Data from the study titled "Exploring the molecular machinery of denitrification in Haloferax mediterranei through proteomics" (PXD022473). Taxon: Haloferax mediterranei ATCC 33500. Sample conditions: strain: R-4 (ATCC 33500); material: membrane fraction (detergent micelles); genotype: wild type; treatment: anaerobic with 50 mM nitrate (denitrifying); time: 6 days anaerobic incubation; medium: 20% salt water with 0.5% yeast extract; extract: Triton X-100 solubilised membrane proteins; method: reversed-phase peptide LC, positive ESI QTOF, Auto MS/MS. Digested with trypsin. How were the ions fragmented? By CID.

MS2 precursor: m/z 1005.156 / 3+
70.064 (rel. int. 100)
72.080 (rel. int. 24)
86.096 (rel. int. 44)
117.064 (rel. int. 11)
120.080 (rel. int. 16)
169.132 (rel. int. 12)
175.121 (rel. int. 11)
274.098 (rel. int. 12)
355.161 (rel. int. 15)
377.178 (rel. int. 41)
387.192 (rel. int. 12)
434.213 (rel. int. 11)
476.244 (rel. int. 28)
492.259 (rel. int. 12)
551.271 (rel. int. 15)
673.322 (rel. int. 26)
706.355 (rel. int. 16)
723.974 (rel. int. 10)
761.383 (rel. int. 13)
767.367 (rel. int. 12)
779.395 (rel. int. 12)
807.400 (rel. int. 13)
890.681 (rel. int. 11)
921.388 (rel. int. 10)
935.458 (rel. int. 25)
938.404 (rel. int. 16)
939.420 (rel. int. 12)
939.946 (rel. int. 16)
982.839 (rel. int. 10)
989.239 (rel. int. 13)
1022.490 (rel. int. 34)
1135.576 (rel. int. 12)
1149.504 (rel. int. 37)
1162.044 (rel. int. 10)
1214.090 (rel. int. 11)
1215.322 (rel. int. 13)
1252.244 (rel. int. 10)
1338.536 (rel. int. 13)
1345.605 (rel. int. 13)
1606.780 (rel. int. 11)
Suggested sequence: LGMNYMDLPNPVFIGDTLSQTMVVSDR
Probability: 90%
Also possible: none close
Molecular formula: C131H209N33O42S3 | Theoretical neutral mass: 3012.4395 Da | Intensity explained: 61% | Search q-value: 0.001 | Source protein: Monoamine oxidase (maoC2, I3RB72) | Termini: one end was not made by the enzyme | Residues the ladder does not order: L1-L8, P9-N10, P11-V12, I14-T17, M22-V23, S25-D26
Assigned peaks:
70.064 (rel. int. 100) imm P
72.080 (rel. int. 24) imm V
86.096 (rel. int. 44) imm L/I
117.064 (rel. int. 11) ?
120.080 (rel. int. 16) imm F
169.132 (rel. int. 12) ?
175.121 (rel. int. 11) y1
274.098 (rel. int. 12) ?
355.161 (rel. int. 15) ?
377.178 (rel. int. 41) y3
387.192 (rel. int. 12) ?
434.213 (rel. int. 11) ?
476.244 (rel. int. 28) y4
492.259 (rel. int. 12) ?
551.271 (rel. int. 15) ?
673.322 (rel. int. 26) ?
706.355 (rel. int. 16) y6
723.974 (rel. int. 10) ?
761.383 (rel. int. 13) y14^2+
767.367 (rel. int. 12) ?
779.395 (rel. int. 12) ?
807.400 (rel. int. 13) y7
890.681 (rel. int. 11) ?
921.388 (rel. int. 10) b8-NH3
935.458 (rel. int. 25) y8
938.404 (rel. int. 16) b8
939.420 (rel. int. 12) ?
939.946 (rel. int. 16) ?
982.839 (rel. int. 10) ?
989.239 (rel. int. 13) ?
1022.490 (rel. int. 34) y9
1135.576 (rel. int. 12) y10
1149.504 (rel. int. 37) b10
1162.044 (rel. int. 10) ?
1214.090 (rel. int. 11) ?
1215.322 (rel. int. 13) ?
1252.244 (rel. int. 10) ?
1338.536 (rel. int. 13) ?
1345.605 (rel. int. 13) b12
1606.780 (rel. int. 11) ?